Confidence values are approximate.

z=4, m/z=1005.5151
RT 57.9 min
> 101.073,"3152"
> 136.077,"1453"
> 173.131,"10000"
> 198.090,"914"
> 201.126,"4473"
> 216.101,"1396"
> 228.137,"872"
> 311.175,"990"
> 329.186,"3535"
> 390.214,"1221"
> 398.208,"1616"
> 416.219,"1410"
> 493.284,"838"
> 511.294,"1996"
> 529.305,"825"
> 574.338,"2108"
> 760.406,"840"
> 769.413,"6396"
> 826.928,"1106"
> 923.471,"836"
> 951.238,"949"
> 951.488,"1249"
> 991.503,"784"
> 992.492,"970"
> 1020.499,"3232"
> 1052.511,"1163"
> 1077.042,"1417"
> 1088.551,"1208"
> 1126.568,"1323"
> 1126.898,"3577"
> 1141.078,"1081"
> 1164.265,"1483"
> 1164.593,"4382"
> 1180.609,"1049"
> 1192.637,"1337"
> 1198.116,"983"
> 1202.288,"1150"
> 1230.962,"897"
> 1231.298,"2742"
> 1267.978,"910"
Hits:
* TVQSLLNYQGAGHNAAIQIGSQDDPFIKEYADAIGASR (0.90)
Formula: C175H272N50O59 | Calculated monoisotopic mass: 4017.9821 Da | Mass error: +12.2 ppm | Explained intensity: 75% | Bonds covered: 17 of 37 | From protein: Aldehyde-alcohol dehydrogenase (adhE, A0AB35G039) | Organism: Leuconostoc gelidum | Observed mass: 4018.031 Da
Matched peaks:
101.073 → imm. Q
136.077 → imm. Y
173.131 → a2+
198.090 → internal QS-H2O
201.126 → b2+
216.101 → internal QS
228.137 → internal VQ
311.175 → b3-H2O+
329.186 → b3+
390.214 → y4+
398.208 → b4-H2O+
416.219 → b4+
511.294 → b5-H2O+
529.305 → b5+
574.338 → y6+
760.406 → y8+
769.413 → y14++
826.928 → y15++
923.471 → y9+
991.503 → y29+++
1020.499 → y19++
1052.511 → y10+
1077.042 → y20++
1088.551 → y31+++
1141.078 → y21++
1180.609 → y11+
1230.962 → y35+++
1231.298 → y35+++ M+1

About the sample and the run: The enzyme used for digestion was trypsin. Instrument: Q Exactive HF-X; fragmentation: HCD.